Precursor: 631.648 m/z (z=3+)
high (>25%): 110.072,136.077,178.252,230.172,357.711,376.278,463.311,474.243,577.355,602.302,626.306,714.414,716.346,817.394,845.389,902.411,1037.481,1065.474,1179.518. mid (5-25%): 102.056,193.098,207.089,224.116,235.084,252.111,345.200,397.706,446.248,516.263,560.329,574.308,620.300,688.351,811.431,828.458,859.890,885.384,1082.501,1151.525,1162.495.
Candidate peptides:
- (+229.16)-DEQNEGYNHNSK(+229.16)	almost certain
PTMs: a TMT 6/10/11-plex tag on the N-terminus and a TMT 6/10/11-plex tag on K12; Theoretical neutral mass: 1891.9066 Da; Bonds covered: 11 of 11; Protein match: Reductive dehalogenase (Dhaf_0711, B8FVY9); Position in protein: 10-21; Observed mass: 1891.922 Da; Residues the ladder does not order: none
Peak assignments: 577.36 [y3] | 902.41 [b6] | 463.31 [y2] | 110.07 [Imm-H] | 136.08 [Imm-Y] | 230.17 [whole tag] | 845.39 [b5] | 716.35 [b4] | 602.30 [b3] | 1179.52 [b8] | 376.28 [y1] | 1065.47 [b7] | 714.41 [y4] | 474.24 [b2] | 817.39 [a5] | 357.71 [y4^2] | 1037.48 [a7] | 345.20 [b1] | 252.11 [internal NH] | 560.33 [y3-NH3] | 828.46 [y5] | 688.35 [a4] | 224.12 [internal NH-CO] | 446.25 [a2] | 574.31 [a3] | 516.26 [y7-NH3^2] | 102.06 [Imm-E] | 1151.53 [a8] | 1162.50 [b8-NH3] | 885.38 [b6-NH3] | 811.43 [y5-NH3]

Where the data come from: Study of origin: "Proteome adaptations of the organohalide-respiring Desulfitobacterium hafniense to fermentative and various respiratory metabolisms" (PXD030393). The sample material stems from Desulfitobacterium hafniense DCB-2. Recorded for this sample: strain: DCB-2; material: cells; extract: OFF-Gel peptide fraction; fraction: 02. Digestion protease: trypsin. Instrument used: Orbitrap Fusion Lumos. Fragmentation used: HCD.